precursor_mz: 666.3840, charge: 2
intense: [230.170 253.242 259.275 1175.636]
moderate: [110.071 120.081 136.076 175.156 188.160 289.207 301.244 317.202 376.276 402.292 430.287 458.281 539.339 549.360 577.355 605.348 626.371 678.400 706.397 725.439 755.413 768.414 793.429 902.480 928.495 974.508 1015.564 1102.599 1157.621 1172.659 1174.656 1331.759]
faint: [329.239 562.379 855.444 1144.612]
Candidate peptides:
* [TMT6plex]-SLFEYSK[TMT6plex] [85%]
* [TMT6plex]-SLFESYK[TMT6plex] [10%]
Two adjacent residues could be the other way round.
PTMs: a TMT 6/10/11-plex tag on the N-terminus and a TMT 6/10/11-plex tag on K7
Mass error: -0.3 ppm
Source protein: C3H1-type domain-containing protein (MGAL_10B051820, A0A8B6CX34)
Location: 206-212
Species: Mytilus galloprovincialis
Neutral mass: 1330.753 Da
Residues the ladder does not order: Y5-S6
Peak assignments, assuming the first: 230.17 (intact tag) | 317.20 (b1) | 376.28 (y1) | 706.40 (b4) | 430.29 (b2) | 577.36 (b3) | 626.37 (y3) | 902.48 (y5) | 1331.76 (parent) | 289.21 (a1) | 755.41 (y4) | 1015.56 (y6) | 678.40 (a4) | 402.29 (a2) | 120.08 (F immonium) | 549.36 (a3) | 136.08 (Y immonium)

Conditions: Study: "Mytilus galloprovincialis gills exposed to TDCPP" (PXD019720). Sample species: Mytilus galloprovincialis. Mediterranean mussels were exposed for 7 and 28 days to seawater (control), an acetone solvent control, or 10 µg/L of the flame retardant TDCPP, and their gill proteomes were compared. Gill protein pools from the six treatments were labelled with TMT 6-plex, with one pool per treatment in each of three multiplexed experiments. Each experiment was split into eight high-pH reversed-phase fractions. Experimental condition: run type: fraction series; material: gills; mixed conditions: control, solvent control (acetone) and TDCPP 10 µg/L at 7 and 28 days; extract: high pH reversed-phase peptide fraction; fraction: fraction 6. Digestion of the proteins employed trypsin. MS used: LTQ Orbitrap Elite.